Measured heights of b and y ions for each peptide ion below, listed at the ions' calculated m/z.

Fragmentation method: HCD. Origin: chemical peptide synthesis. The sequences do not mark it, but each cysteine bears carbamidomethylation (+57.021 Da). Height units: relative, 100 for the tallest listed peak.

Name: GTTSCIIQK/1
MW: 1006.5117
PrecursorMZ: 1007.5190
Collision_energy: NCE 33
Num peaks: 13
147.113 11 y1
159.076 4 b2
275.171 41 y2
347.156 15 b4
388.255 100 y3
501.340 39 y4
507.187 47 b5
620.271 58 b6
661.370 25 y5
733.355 23 b7
748.402 23 y6
849.450 9 y7
861.413 10 b8

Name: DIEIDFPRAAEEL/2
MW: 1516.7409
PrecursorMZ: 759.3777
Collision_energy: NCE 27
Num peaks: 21
132.102 8 y1
229.118 59 b2
261.145 5 y2
358.161 100 b3
390.187 2 y3
471.245 11 b4
580.801 1 y10^2
586.272 9 b5
645.322 2 y11^2
688.362 4 y6
693.830 1 b12^2
733.340 4 b6
785.415 57 y7
932.484 35 y8
986.494 1 b8
1047.510 68 y9
1057.531 2 b9
1128.568 6 b10
1160.595 31 y10
1257.611 8 b11
1289.637 13 y11

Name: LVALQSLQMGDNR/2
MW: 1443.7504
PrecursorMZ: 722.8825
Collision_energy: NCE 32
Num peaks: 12
175.119 32 y1
213.160 64 b2
284.197 65 b3
289.162 34 y2
461.210 22 y4
592.251 22 y5
720.309 37 y6
833.393 30 y7
920.425 100 y8
1048.484 56 y9
1161.568 34 y10
1232.605 52 y11

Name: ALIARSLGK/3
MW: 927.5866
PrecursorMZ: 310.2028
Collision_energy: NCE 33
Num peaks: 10
147.113 28 y1
185.128 17 b2
204.134 30 y2
316.198 15 y6^2
317.218 4 y3
372.740 22 y7^2
404.250 8 y4
560.352 13 y5
631.389 100 y6
744.473 17 y7

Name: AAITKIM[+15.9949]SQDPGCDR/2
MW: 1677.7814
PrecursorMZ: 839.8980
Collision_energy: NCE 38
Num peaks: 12
143.081 2 b2
175.119 10 y1
256.166 8 b3
357.213 11 b4
485.308 2 b5
507.198 2 y4
598.392 5 b6
604.251 100 y5
847.336 2 y7
934.368 8 y8
1081.404 4 y9
1194.488 4 y10

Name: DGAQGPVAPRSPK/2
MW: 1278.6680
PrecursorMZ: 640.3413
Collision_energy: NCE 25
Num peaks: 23
147.113 1 y1
173.056 7 b2
244.093 22 b3
244.166 9 y2
331.198 4 y3
372.151 18 b4
426.259 10 y8^2
429.173 16 b5
454.769 17 y9^2
518.799 37 y10^2
526.226 1 b6
554.317 12 y11^2
567.289 2 b12^2
582.828 100 y12^2
584.352 65 y5
625.294 8 b7
655.389 32 y6
696.331 20 b8
754.457 4 y7
851.510 51 y8
908.531 69 y9
949.485 4 b10
1036.517 6 b11

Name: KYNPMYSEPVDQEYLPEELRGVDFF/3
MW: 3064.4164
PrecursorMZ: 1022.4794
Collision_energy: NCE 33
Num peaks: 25
136.074 41 Y immonium
166.086 15 y1
292.166 3 b2
313.155 15 y2
399.186 1 b6^2
406.208 19 b3
503.261 2 b4
555.750 3 b9^2
604.801 26 y10^2
634.302 12 b5
661.343 3 y11^2
662.798 2 b11^2
726.827 3 b12^2
740.373 9 y6
791.348 11 b13^2
797.365 19 b6
853.457 17 y7
884.397 7 b7
982.499 12 y8
1013.440 34 b8
1111.542 9 y9
1208.595 100 y10
1321.679 12 y11
1324.588 6 b11
1484.742 3 y12

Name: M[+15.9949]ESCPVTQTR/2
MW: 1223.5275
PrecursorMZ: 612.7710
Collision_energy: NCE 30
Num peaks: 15
175.119 3 y1
276.167 7 y2
277.085 38 b2
351.201 9 y6^2
364.117 13 b3
404.225 7 y3
431.216 5 y7^2
505.273 22 y4
524.148 8 b4
604.341 3 y5
701.394 100 y6
720.269 1 b6
861.425 35 y7
948.457 55 y8
1077.499 7 y9

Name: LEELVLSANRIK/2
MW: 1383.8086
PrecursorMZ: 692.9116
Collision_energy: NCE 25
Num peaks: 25
147.113 12 y1
243.134 40 b2
260.197 6 y2
372.177 55 b3
401.251 2 y7^2
416.298 4 y3
450.785 4 y8^2
485.261 42 b4
507.327 14 y9^2
530.341 11 y4
563.317 15 b10^2
571.848 44 y10^2
584.329 37 b5
601.378 24 y5
619.859 1 b11^2
636.370 16 y11^2
688.410 82 y6
697.413 14 b6
784.445 6 b7
801.494 100 y7
900.562 38 y8
1013.647 12 y9
1125.626 6 b10
1142.689 12 y10
1238.710 8 b11

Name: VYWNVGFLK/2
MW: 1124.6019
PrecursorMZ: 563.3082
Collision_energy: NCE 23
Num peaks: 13
147.113 3 y1
260.197 2 y2
263.139 33 b2
407.265 3 y3
432.242 7 y7^2
449.218 3 b3
464.287 8 y4
513.774 13 y8^2
662.330 2 b5
677.398 14 y6
863.477 100 y7
979.504 1 b8
1026.541 16 y8

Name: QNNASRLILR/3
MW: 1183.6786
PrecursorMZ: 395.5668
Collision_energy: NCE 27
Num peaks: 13
175.119 25 y1
201.147 2 y3^2
243.109 2 b2
257.689 2 y4^2
288.203 61 y2
335.740 19 y5^2
379.256 79 y6^2
401.287 33 y3
414.774 64 y7^2
471.796 100 y8^2
505.791 3 b9^2
514.371 19 y4
528.817 69 y9^2

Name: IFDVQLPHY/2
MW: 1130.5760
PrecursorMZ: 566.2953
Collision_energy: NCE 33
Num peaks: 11
182.081 8 y1
261.160 14 b2
319.140 21 y2
376.187 20 b3
416.193 100 y3
529.277 10 y4
603.314 3 b5
657.336 11 y5
756.404 14 y6
871.431 46 y7
1018.499 20 y8

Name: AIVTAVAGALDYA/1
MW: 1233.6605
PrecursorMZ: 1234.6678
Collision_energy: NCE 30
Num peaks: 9
185.128 19 b2
284.197 25 b3
385.245 29 b4
456.282 100 b5
555.350 55 b6
626.387 26 b7
680.325 9 y7
683.409 37 b8
754.446 47 b9